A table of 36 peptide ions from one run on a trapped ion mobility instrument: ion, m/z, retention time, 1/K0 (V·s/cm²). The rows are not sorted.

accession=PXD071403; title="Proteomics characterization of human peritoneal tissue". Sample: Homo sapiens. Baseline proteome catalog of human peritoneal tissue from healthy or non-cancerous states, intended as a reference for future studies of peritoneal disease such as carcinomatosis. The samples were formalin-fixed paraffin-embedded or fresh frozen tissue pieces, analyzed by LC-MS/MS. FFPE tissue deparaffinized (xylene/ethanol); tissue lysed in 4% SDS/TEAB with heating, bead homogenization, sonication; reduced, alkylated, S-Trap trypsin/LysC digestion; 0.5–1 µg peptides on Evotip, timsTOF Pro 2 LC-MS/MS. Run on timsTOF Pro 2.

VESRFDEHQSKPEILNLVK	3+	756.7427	18.7	0.906
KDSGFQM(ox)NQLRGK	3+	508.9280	5.2	0.756
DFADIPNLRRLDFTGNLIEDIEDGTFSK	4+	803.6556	38.0	0.862
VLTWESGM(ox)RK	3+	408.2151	9.1	0.704
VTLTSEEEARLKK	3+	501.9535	8.7	0.748
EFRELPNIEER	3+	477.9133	16.7	0.748
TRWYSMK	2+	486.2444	9.1	0.796
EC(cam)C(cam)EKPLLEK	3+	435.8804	7.0	0.762
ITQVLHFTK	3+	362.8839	13.4	0.701
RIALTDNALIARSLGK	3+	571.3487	21.5	0.875
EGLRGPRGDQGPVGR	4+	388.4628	5.8	0.740
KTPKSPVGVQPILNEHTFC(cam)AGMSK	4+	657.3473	18.6	0.897
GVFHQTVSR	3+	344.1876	5.8	0.697
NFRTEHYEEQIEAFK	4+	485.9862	17.5	0.746
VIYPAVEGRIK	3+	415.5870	13.6	0.743
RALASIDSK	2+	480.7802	5.5	0.795
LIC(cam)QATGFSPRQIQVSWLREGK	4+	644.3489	27.3	0.871
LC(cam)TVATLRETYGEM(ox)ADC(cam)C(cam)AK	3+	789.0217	17.3	0.900
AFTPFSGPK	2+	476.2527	16.8	0.766
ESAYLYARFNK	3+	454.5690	14.6	0.759
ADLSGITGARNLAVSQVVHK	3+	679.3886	21.5	0.937
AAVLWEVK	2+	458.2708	20.8	0.780
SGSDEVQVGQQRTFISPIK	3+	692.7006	18.7	0.874
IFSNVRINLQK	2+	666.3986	17.8	0.976
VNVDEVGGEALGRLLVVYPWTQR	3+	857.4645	37.2	0.916
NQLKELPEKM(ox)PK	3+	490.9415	5.9	0.784
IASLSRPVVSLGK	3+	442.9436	16.4	0.764
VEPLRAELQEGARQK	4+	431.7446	10.1	0.742
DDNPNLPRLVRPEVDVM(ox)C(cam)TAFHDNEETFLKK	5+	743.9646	26.6	0.924
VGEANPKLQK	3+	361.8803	4.6	0.696
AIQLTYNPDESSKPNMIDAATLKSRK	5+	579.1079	19.4	0.825
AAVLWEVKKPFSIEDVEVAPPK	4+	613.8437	29.8	0.844
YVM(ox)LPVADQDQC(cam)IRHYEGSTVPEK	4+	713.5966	19.9	0.953
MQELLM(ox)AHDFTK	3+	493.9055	17.5	0.767
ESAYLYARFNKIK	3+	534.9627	15.4	0.784
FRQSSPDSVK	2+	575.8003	4.6	0.848